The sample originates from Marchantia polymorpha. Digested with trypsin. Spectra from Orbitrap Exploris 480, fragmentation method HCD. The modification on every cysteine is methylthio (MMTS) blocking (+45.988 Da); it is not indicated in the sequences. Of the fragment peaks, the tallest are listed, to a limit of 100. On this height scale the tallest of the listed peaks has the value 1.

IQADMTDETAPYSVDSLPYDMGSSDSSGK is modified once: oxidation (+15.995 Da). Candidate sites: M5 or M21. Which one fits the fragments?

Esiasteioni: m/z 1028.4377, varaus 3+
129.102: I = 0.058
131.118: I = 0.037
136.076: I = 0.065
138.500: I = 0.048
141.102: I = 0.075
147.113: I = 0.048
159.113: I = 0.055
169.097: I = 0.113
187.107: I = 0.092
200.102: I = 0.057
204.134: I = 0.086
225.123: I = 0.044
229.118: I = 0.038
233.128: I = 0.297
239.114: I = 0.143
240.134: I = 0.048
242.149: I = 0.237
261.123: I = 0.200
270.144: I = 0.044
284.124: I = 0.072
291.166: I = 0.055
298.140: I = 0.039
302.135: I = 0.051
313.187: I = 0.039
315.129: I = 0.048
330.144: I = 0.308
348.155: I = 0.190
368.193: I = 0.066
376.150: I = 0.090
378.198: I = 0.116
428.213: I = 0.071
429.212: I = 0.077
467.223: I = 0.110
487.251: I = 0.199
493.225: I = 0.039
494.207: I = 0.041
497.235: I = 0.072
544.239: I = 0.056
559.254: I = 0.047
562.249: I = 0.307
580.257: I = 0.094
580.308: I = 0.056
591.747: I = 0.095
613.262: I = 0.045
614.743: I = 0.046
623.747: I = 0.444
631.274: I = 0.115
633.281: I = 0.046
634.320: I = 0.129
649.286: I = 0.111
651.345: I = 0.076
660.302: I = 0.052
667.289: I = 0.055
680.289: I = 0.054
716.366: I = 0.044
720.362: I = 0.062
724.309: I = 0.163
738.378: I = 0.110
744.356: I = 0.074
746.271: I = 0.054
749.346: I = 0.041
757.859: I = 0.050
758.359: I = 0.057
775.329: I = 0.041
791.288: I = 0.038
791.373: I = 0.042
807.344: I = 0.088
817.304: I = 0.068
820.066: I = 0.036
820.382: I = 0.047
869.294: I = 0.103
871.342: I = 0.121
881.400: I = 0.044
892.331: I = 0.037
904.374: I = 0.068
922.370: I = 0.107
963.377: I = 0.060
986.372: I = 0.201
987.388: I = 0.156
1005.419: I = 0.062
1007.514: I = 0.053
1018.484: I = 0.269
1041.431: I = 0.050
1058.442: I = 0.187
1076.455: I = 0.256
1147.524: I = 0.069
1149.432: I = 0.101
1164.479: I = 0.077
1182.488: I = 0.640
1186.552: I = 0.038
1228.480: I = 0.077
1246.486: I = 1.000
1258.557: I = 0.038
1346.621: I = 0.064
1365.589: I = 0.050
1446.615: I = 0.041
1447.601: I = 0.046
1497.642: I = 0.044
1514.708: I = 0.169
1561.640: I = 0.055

M21, not M5, is consistent with y12++ at 623.747, b10 at 1076.455 and y12 at 1246.486. site: M21 | peptide: IQADMTDETAPYSVDSLPYDM(+15.99)GSSDSSGK.

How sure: high
Fragment matches: 147.113 = y1; 204.134 = y2; 291.166 = y3; 378.198 = y4; 493.225 = y5; 580.257 = y6; 667.289 = y7; 724.309 = y8; 871.342 = y9; 986.372 = y10; 1149.432 = y11; 1246.486 = y12; 623.747 = y12++; 680.289 = y13++; 1446.615 = y14; 1561.640 = y15; 242.149 = b2; 313.187 = b3; 428.213 = b4; 559.254 = b5; 660.302 = b6; 775.329 = b7; 904.374 = b8; 1005.419 = b9; 1076.455 = b10; 129.102 = y1-H2O; 187.107 = y2-NH3; 562.249 = y6-H2O; 807.344 = y9-CH4SO; 922.370 = y10-CH4SO; 1182.488 = y12-CH4SO; 1228.480 = y12-H2O; 591.747 = y12-CH4SO++; 614.743 = y12-H2O++; 1497.642 = y15-CH4SO; 225.123 = b2-NH3; 1058.442 = b10-H2O; 141.102 = internal AP-CO; 169.097 = internal AP; 200.102 = internal QA; 233.128 = internal PY-CO; 261.123 = internal PY; 270.144 = internal TAP; 284.124 = internal ETA-H2O; 302.135 = internal ETA; 315.129 = internal QAD; 330.144 = internal PYS-H2O; 348.155 = internal PYS; 376.150 = internal PYD; 649.286 = internal PYSVDS; 136.076 = Y immonium